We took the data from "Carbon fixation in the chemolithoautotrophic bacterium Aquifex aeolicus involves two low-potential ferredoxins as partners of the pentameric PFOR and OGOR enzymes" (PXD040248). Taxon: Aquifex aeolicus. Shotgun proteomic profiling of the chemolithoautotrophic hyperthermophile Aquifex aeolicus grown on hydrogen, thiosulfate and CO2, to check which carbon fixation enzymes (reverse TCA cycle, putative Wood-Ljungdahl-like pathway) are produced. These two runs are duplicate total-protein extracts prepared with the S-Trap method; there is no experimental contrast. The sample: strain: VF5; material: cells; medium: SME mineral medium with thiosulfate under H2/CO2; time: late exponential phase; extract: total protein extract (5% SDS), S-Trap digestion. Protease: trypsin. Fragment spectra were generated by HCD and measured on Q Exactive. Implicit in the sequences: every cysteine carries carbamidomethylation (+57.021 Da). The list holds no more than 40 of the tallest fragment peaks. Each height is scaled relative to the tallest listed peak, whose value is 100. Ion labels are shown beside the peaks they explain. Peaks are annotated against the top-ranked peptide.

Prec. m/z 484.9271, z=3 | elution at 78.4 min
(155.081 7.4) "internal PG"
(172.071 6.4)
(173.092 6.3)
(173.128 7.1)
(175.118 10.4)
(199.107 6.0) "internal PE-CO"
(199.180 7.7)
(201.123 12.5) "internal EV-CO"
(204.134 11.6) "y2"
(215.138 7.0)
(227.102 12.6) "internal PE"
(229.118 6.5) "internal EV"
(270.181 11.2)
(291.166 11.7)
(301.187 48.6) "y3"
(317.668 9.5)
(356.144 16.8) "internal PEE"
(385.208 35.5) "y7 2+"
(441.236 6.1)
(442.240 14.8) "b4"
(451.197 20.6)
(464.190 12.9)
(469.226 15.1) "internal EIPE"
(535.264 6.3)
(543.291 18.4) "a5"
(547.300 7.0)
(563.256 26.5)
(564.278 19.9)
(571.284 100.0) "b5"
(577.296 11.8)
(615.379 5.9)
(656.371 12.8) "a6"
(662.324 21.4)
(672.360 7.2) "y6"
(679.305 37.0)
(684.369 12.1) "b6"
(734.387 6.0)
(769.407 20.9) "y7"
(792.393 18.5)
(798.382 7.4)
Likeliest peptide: RGEVEIPEEIPGK
How sure: 99%
Modifications: none | Molecular formula: C63H105N17O22 | Monoisotopic mass: 1451.7620 Da | Intensity explained: 56% | Backbone bonds with an ion: 6 of 12 | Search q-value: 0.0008 | From protein: Ser/thr protein kinase (stpK, O66844) | Location: 226-238 | Protein's organism: Aquifex aeolicus
Probable co-eluting peptide: DPNHVVIDLCSGK, 3+, precursor 485.24. Ions: y3 291.166, y4 451.197, b4 464.190, b5 563.256, y5 564.278, b6 662.324, y6 679.305, y7 792.393